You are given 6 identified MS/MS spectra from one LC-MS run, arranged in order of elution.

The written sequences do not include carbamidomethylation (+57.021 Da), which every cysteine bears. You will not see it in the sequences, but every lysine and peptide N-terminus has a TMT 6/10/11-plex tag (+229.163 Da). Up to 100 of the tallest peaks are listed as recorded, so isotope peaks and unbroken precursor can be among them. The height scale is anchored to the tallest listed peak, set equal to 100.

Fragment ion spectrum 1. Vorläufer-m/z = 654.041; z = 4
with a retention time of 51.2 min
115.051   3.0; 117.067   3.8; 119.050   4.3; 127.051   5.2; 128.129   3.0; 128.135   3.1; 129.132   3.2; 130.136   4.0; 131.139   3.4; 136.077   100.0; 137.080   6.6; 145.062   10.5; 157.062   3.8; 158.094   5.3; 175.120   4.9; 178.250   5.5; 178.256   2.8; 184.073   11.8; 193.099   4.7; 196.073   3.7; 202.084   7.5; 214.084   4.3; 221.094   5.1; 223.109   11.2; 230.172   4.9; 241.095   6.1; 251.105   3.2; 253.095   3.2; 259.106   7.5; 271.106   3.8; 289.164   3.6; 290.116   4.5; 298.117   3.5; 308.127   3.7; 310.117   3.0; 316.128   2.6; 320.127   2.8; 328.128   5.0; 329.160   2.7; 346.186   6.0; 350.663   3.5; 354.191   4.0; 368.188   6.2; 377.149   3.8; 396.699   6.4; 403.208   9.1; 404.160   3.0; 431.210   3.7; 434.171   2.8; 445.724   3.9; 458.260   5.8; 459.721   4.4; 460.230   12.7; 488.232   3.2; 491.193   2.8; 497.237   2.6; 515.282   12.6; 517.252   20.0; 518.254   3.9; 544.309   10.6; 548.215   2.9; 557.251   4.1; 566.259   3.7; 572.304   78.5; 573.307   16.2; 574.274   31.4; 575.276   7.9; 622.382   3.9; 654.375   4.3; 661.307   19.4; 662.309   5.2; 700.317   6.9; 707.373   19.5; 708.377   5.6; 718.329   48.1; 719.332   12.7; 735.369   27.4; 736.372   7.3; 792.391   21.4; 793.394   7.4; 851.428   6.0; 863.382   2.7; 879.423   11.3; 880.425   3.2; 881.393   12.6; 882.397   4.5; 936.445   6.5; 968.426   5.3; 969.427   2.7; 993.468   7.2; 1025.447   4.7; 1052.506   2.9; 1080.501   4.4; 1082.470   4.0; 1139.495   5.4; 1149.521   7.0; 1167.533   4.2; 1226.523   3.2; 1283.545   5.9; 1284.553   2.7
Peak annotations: 175.120 -> y1 +R, 289.164 -> y3 +GG, 346.186 -> y4 +G, 403.208 -> y5 +G, 460.230 -> y6 +G, 517.252 -> y7 +G, 574.274 -> y8 +G, 661.307 -> y9 +S, 718.329 -> y10 +G, 881.393 -> y11 +Y, 968.426 -> y12 +S, 1025.447 -> y13 +G, 1082.470 -> y14 +G, 1139.495 -> y15 +G, 1226.523 -> y16 +S, 1283.545 -> y17 +G, 458.260 -> b4, 515.282 -> b5 +G, 572.304 -> b6 +G, 735.369 -> b7 +Y, 792.391 -> b8 +G, 879.423 -> b9 +S, 936.445 -> b10 +G, 993.468 -> b11 +G, 1080.501 -> b12 +S, 1167.533 -> b13 +S, 158.094 -> y1-NH3, 329.160 -> y4-NH3, 557.251 -> y8-NH3, 700.317 -> y10-H2O, 350.663 -> y10-H2O++, 863.382 -> y11-H2O, 1149.521 -> b13-H2O, 544.309 -> a6, 707.373 -> a7, 851.428 -> a9, 1052.506 -> a12, 115.051 -> int(GG), 117.067 -> int(GS-CO), 127.051 -> int(GS-H2O), 145.062 -> int(GS), 184.073 -> int(GSG-H2O), 193.099 -> int(GY-CO), 202.084 -> int(GSG), 221.094 -> int(GY), 223.109 -> int(SY-CO), 251.105 -> int(SY), 259.106 -> int(GSGG), 290.116 -> int(YGS-H2O), 308.127 -> int(YGS), 136.077 -> immonium Y, 230.172 -> whole tag, 128.129 -> reporter ion, 128.135 -> reporter ion, 129.132 -> reporter ion, 130.136 -> reporter ion, 131.139 -> reporter ion, 137.080 -> immonium Y iso1, 518.254 -> y7 iso1, 573.307 -> b6 iso1, 575.276 -> y8 iso1, 662.309 -> y9 iso1, 708.377 -> a7 iso1, 719.332 -> y10 iso1, 736.372 -> b7 iso1, 793.394 -> b8 iso1, 880.425 -> b9 iso1, 882.397 -> y11 iso1, 969.427 -> y12 iso1, 1284.553 -> y17 iso1
Candidates:
1. GGGGGGYGSGGSSYGSGGGSYGSGGGGGGGR [high, 99%]
Matched intensity: 86%
Bond coverage: 26 of 30
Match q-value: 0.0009
Protein: Keratin, type II cytoskeletal 1 (KRT1, P04264)
Protein's organism: Homo sapiens
Order not shown by the fragments: G1-G4

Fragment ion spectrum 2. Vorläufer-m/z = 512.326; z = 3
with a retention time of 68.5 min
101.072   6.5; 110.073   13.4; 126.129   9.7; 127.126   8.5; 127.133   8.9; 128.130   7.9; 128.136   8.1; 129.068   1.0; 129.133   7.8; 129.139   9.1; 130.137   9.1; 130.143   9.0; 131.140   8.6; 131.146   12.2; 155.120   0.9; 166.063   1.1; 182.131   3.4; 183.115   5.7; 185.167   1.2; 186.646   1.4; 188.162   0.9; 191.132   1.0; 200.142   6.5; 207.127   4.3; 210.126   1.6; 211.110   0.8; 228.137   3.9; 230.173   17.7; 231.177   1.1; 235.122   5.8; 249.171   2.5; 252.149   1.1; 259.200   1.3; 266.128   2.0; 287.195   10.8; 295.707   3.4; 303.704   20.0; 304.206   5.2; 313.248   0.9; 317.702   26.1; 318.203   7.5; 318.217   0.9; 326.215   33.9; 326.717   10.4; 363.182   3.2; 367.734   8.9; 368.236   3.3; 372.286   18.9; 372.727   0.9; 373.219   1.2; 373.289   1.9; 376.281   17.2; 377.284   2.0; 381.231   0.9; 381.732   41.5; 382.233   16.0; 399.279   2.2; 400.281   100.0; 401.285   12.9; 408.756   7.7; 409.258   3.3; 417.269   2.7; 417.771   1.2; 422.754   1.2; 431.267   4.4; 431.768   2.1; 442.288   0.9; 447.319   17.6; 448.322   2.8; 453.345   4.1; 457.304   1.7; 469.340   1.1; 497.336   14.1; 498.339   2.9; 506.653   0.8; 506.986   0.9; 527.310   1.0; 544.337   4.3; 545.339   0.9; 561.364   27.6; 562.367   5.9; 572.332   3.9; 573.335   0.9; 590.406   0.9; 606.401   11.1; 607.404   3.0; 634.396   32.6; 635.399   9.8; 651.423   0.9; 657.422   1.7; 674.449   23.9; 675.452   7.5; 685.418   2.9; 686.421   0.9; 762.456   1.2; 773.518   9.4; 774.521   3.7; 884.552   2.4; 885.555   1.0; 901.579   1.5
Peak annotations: 376.281 -> y1 +K, 447.319 -> y2 +A, 561.364 -> y3 +N, 674.449 -> y4 +L, 773.518 -> y5 +V, 901.579 -> y6 +Q, 287.195 -> b1 +G, 400.281 -> b2 +I, 497.336 -> b3 +P, 634.396 -> b4 +H, 317.702 -> b4++, 762.456 -> b5 +Q, 381.732 -> b5++, 431.267 -> b6++ +V, 544.337 -> y3-NH3, 657.422 -> y4-NH3, 884.552 -> y6-NH3, 372.727 -> b5-H2O++, 373.219 -> b5-NH3++, 422.754 -> b6-NH3++, 259.200 -> a1, 372.286 -> a2, 469.340 -> a3, 606.401 -> a4, 506.653 -> precursor-NH3+++, 200.142 -> int(QV-CO), 207.127 -> int(PH-CO), 228.137 -> int(QV), 235.122 -> int(PH), 266.128 -> int(HQ), 363.182 -> int(PHQ), 101.072 -> immonium Q, 110.073 -> immonium H, 230.173 -> whole tag, 126.129 -> reporter ion, 127.126 -> reporter ion, 127.133 -> reporter ion, 128.130 -> reporter ion, 128.136 -> reporter ion, 129.133 -> reporter ion, 129.139 -> reporter ion, 130.137 -> reporter ion, 130.143 -> reporter ion, 131.140 -> reporter ion, 131.146 -> reporter ion, 231.177 -> whole tag iso1, 318.203 -> b4++ iso1, 373.289 -> a2 iso1, 377.284 -> y1 iso1, 382.233 -> b5++ iso1, 401.285 -> b2 iso1, 431.768 -> b6++ iso1, 448.322 -> y2 iso1, 498.339 -> b3 iso1, 506.986 -> precursor-NH3+++ iso1, 545.339 -> y3-NH3 iso1, 562.367 -> y3 iso1, 607.404 -> a4 iso1, 635.399 -> b4 iso1, 675.452 -> y4 iso1, 774.521 -> y5 iso1, 885.555 -> y6-NH3 iso1
Candidates:
1. GIPHQVLNAK [high, 99%]
Matched intensity: 81%
Bond coverage: 9 of 9
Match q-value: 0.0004
Protein: Protein translocase subunit SecA (secA, Q24MT3)
Protein's organism: Desulfitobacterium hafniense
Order not shown by the fragments: none

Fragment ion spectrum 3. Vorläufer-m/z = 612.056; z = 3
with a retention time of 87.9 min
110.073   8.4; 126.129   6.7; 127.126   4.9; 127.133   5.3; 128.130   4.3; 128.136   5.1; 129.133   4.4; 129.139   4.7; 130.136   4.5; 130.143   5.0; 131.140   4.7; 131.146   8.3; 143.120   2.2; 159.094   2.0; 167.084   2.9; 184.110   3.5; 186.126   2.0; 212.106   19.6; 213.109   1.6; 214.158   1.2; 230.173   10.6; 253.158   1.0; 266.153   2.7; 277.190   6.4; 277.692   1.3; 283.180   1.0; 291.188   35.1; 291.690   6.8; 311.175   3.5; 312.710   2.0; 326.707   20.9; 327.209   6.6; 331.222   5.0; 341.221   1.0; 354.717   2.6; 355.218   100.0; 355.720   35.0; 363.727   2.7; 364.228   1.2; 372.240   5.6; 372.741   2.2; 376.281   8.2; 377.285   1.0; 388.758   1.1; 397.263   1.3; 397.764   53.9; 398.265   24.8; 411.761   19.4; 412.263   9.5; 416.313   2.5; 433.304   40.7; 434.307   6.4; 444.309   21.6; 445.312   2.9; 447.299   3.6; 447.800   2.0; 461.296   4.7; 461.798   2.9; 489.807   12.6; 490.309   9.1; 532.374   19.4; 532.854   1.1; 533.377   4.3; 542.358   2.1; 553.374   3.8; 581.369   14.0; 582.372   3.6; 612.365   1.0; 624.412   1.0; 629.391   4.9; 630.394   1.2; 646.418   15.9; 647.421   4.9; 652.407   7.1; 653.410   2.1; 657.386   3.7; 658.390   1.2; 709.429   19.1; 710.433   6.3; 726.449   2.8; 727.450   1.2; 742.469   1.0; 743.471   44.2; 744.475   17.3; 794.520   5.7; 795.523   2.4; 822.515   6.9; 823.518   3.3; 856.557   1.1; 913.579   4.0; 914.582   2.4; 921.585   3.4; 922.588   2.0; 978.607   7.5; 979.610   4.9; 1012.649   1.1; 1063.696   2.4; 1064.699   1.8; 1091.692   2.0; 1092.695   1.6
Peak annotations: 376.281 -> y1 +K, 433.304 -> y2 +G, 532.374 -> y3 +V, 646.418 -> y4 +N, 743.471 -> y5 +P, 372.240 -> y5++, 856.557 -> y6 +L, 913.579 -> y7 +G, 1012.649 -> y8 +V, 331.222 -> b1 +T, 444.309 -> b2 +L, 581.369 -> b3 +H, 291.188 -> b3++, 652.407 -> b4 +A, 326.707 -> b4++, 709.429 -> b5 +G, 355.218 -> b5++, 822.515 -> b6 +I, 411.761 -> b6++, 921.585 -> b7 +V, 461.296 -> b7++, 978.607 -> b8 +G, 489.807 -> b8++, 1091.692 -> b9 +L, 629.391 -> y4-NH3, 726.449 -> y5-NH3, 363.727 -> y5-NH3++, 416.313 -> a2, 553.374 -> a3, 624.412 -> a4, 794.520 -> a6, 1063.696 -> a9, 184.110 -> int(PN-CO), 212.106 -> int(PN), 311.175 -> int(PNV), 327.209 -> int(GIVG), 341.221 -> int(AGIV), 110.073 -> immonium H, 230.173 -> whole tag, 126.129 -> reporter ion, 127.126 -> reporter ion, 127.133 -> reporter ion, 128.130 -> reporter ion, 128.136 -> reporter ion, 129.133 -> reporter ion, 129.139 -> reporter ion, 130.136 -> reporter ion, 130.143 -> reporter ion, 131.140 -> reporter ion, 131.146 -> reporter ion, 213.109 -> int(PN) iso1, 291.690 -> b3++ iso1, 355.720 -> b5++ iso1, 364.228 -> y5-NH3++ iso1, 372.741 -> y5++ iso1, 377.285 -> y1 iso1, 412.263 -> b6++ iso1, 434.307 -> y2 iso1, 445.312 -> b2 iso1, 461.798 -> b7++ iso1, 490.309 -> b8++ iso1, 533.377 -> y3 iso1, 582.372 -> b3 iso1, 630.394 -> y4-NH3 iso1, 647.421 -> y4 iso1, 653.410 -> b4 iso1, 710.433 -> b5 iso1, 727.450 -> y5-NH3 iso1, 744.475 -> y5 iso1, 795.523 -> a6 iso1, 823.518 -> b6 iso1, 914.582 -> y7 iso1, 922.588 -> b7 iso1, 979.610 -> b8 iso1, 1064.699 -> a9 iso1, 1092.695 -> b9 iso1
Candidates:
1. TLHAGIVGLPNVGK [high, 99%]
Matched intensity: 85%
Bond coverage: 13 of 13
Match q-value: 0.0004
Protein: Ribosome-binding ATPase YchF (ychF, B8G0J5)
Protein's organism: Desulfitobacterium hafniense
Order not shown by the fragments: none

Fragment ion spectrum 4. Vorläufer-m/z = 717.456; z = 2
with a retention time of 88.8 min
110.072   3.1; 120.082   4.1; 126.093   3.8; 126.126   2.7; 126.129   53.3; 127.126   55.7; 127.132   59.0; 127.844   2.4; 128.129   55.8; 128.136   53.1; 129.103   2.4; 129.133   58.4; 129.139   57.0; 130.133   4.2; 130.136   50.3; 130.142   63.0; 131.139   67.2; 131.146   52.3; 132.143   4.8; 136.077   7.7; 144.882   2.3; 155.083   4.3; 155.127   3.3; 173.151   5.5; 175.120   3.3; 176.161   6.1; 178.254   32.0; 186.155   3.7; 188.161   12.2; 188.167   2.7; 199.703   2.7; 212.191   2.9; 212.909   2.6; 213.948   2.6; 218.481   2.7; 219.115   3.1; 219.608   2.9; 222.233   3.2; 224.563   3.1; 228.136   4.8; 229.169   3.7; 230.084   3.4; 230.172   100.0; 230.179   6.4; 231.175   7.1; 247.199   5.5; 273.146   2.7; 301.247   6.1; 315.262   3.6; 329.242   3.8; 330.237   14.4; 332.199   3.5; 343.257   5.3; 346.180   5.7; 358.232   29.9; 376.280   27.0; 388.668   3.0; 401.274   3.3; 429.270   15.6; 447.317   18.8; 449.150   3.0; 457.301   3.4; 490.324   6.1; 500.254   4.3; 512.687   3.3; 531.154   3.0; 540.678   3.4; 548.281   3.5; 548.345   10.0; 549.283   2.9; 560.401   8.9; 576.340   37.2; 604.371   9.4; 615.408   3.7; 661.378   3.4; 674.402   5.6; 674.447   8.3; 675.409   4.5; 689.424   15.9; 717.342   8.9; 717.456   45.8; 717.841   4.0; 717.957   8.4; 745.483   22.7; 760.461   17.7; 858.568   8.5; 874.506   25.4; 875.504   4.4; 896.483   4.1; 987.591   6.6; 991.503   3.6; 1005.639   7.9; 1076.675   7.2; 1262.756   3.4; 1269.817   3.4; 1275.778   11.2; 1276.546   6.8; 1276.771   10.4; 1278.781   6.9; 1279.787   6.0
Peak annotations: 376.280 -> y1 +K, 447.317 -> y2 +A, 560.401 -> y3 +I, 674.447 -> y4 +N, 745.483 -> y5 +A, 858.568 -> y6 +I, 1005.639 -> y7 +F, 1076.675 -> y8 +A, 358.232 -> b1 +Q, 429.270 -> b2 +A, 576.340 -> b3 +F, 689.424 -> b4 +I, 760.461 -> b5 +A, 874.506 -> b6 +N, 987.591 -> b7 +I, 330.237 -> a1, 401.274 -> a2, 548.345 -> a3, 717.456 -> precursor++, 219.115 -> int(AF), 228.136 -> int(NI), 332.199 -> int(AFI), 120.082 -> immonium F, 230.172 -> whole tag, 126.126 -> reporter ion, 126.129 -> reporter ion, 127.126 -> reporter ion, 127.132 -> reporter ion, 128.129 -> reporter ion, 128.136 -> reporter ion, 129.133 -> reporter ion, 129.139 -> reporter ion, 130.133 -> reporter ion, 130.136 -> reporter ion, 130.142 -> reporter ion, 131.139 -> reporter ion, 131.146 -> reporter ion, 132.143 -> reporter ion iso1, 231.175 -> whole tag iso1, 717.957 -> precursor++ iso1, 875.504 -> b6 iso1
Candidates:
1. QAFIANIAK [high, 99%]
Matched intensity: 79%
Bond coverage: 8 of 8
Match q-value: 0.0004
Protein: LUD domain-containing protein (Dhaf_3261, B8G1M7)
Protein's organism: Desulfitobacterium hafniense
Order not shown by the fragments: none

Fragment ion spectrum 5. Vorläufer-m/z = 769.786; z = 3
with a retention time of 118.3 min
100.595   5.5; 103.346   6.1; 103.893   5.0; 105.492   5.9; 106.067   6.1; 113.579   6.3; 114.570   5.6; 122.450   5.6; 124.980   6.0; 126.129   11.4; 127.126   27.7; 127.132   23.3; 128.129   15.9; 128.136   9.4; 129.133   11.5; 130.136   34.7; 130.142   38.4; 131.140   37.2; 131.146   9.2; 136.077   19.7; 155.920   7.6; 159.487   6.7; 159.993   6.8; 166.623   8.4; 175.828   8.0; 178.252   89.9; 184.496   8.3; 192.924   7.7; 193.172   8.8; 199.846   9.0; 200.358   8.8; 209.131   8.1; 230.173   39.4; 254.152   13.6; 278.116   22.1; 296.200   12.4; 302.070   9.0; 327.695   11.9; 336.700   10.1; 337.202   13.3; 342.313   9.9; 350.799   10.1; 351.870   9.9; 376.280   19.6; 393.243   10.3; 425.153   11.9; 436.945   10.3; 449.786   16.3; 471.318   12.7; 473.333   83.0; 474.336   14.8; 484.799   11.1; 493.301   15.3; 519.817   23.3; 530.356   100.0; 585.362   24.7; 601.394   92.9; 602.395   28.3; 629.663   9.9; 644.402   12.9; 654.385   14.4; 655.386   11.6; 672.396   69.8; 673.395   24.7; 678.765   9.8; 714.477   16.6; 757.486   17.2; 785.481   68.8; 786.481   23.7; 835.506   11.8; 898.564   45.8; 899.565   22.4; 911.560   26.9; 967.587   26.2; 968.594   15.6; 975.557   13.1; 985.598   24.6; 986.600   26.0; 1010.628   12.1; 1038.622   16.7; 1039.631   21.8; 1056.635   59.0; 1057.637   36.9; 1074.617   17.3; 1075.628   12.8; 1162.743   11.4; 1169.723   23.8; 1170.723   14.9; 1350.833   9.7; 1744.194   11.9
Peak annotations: 376.280 -> y1 +K, 473.333 -> y2 +P, 530.356 -> y3 +G, 601.394 -> y4 +A, 714.477 -> y5 +I, 975.557 -> y8 +GGM(ox), 471.318 -> b3 +LGA, 585.362 -> b4 +N, 672.396 -> b5 +S, 785.481 -> b6 +L, 898.564 -> b7 +L, 985.598 -> b8 +S, 1056.635 -> b9 +A, 1169.723 -> b10 +I, 911.560 -> y8-CH4SO, 654.385 -> b5-H2O, 967.587 -> b8-H2O, 1038.622 -> b9-H2O, 644.402 -> a5, 757.486 -> a6, 278.116 -> int(YGG), 425.153 -> int(YGGM(ox)), 136.077 -> immonium Y, 230.173 -> whole tag, 126.129 -> reporter ion, 127.126 -> reporter ion, 127.132 -> reporter ion, 128.129 -> reporter ion, 128.136 -> reporter ion, 129.133 -> reporter ion, 130.136 -> reporter ion, 130.142 -> reporter ion, 131.140 -> reporter ion, 131.146 -> reporter ion, 474.336 -> y2 iso1, 602.395 -> y4 iso1, 655.386 -> b5-H2O iso1, 673.395 -> b5 iso1, 786.481 -> b6 iso1, 899.565 -> b7 iso1, 968.594 -> b8-H2O iso1, 986.600 -> b8 iso1, 1057.637 -> b9 iso1, 1170.723 -> b10 iso1
Candidates:
1. LGANSLLSAIYGGM(ox)IAGPK [high, 99%]
Matched intensity: 70%
Bond coverage: 14 of 18
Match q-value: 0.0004
Protein: succinate dehydrogenase (Dhaf_0744, B8FW22)
Protein's organism: Desulfitobacterium hafniense
Order not shown by the fragments: L1-A3, G12-M14

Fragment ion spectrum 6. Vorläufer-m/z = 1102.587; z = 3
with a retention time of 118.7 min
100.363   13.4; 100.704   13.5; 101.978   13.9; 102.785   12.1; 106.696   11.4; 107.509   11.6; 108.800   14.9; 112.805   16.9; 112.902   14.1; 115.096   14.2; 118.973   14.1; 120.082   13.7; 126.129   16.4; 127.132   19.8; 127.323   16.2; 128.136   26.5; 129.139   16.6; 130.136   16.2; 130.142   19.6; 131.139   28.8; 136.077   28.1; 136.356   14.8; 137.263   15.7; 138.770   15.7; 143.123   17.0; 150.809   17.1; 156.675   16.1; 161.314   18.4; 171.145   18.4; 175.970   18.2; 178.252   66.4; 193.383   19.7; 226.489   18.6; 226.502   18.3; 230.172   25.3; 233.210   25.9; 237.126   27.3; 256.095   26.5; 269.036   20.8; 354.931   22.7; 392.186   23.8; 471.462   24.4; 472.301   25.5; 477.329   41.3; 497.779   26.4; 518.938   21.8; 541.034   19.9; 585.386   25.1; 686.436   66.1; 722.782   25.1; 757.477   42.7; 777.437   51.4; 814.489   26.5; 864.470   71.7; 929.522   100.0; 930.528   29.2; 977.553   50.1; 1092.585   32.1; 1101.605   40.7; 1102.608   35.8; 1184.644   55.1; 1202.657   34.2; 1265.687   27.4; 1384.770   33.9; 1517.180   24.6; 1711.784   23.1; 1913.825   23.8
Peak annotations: 477.329 -> y2 +TK, 777.437 -> y5 +GNE, 864.470 -> y6 +S, 977.553 -> y7 +I, 1092.585 -> y8 +D, 472.301 -> b2 +LE, 585.386 -> b3 +L, 686.436 -> b4 +T, 757.477 -> b5 +A, 814.489 -> b6 +G, 929.522 -> b7 +D, 1202.657 -> b10 +TAT, 1184.644 -> b10-H2O, 1384.770 -> b12-H2O, 392.186 -> int(YLD), 120.082 -> immonium F, 136.077 -> immonium Y, 230.172 -> whole tag, 126.129 -> reporter ion, 127.132 -> reporter ion, 128.136 -> reporter ion, 129.139 -> reporter ion, 130.136 -> reporter ion, 130.142 -> reporter ion, 131.139 -> reporter ion, 930.528 -> b7 iso1
Candidates:
1. LELTAGDTATVTYLDFTATDISGNETK [fairly high, 90%]
Matched intensity: 52%
Bond coverage: 12 of 26
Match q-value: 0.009
Protein: Putative cell wall binding repeat 2-containing protein (Dhaf_4483, B8FWI6)
Protein's organism: Desulfitobacterium hafniense
Order not shown by the fragments: L1-E2, T8-T10, V11-T19, G23-E25, T26-K27

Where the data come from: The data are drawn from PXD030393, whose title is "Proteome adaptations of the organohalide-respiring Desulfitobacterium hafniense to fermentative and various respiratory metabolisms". This one is from Desulfitobacterium hafniense DCB-2. Sample details: strain: DCB-2; material: cells; extract: OFF-Gel peptide fraction; fraction: 12. Proteolysis was carried out with trypsin. Instrument used: Orbitrap Fusion Lumos. Fragmentation used: HCD.